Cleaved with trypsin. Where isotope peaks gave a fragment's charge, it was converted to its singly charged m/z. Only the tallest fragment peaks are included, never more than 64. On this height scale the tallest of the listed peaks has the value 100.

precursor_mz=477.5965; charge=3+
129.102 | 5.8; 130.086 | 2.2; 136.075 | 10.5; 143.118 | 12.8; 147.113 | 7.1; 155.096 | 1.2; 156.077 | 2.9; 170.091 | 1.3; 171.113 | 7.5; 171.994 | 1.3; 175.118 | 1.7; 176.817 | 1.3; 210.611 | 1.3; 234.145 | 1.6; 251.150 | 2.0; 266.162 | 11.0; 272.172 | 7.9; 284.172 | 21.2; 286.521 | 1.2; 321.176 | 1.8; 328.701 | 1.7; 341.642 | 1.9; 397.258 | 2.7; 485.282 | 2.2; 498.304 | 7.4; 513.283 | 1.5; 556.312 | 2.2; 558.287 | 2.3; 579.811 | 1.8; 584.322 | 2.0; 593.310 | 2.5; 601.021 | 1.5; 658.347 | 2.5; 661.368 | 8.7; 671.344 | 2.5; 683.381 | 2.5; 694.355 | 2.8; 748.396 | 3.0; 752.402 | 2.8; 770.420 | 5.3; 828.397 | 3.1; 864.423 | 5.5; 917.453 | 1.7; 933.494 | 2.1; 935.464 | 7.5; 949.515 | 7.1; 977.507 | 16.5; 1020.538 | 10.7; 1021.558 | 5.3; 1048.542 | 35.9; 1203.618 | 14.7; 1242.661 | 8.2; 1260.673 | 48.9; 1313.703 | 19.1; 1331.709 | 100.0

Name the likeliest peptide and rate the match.
VALRNESYTLHK
ID confidence: 0.99
Runners-up: -

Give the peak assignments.
129.102  y1-H2O
130.086  y1-NH3
136.075  immonium Y
143.118  a2
147.113  y1
171.113  b2
251.150  internal-LH
266.162  y2-H2O
284.172  y2
397.258  y3
498.304  y4
513.283  internal-LRNE
661.368  y5
683.381  b6
748.396  y6
752.402  b7-H2O
770.420  b7
1242.661  y10-H2O
1260.673  y10
1313.703  y11-H2O
1331.709  y11

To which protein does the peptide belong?
26S proteasome regulatory subunit 8 (SFRICE_024329, A0A2H1WC68, Spodoptera frugiperda), residues 110 to 121 (shared; other genes: 1).

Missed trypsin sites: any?
n = 1; after R4.

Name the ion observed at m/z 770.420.
Ion: b7. m/z: 770.420. Corresponds to the first 7 residues (VALRNES), charge 1+.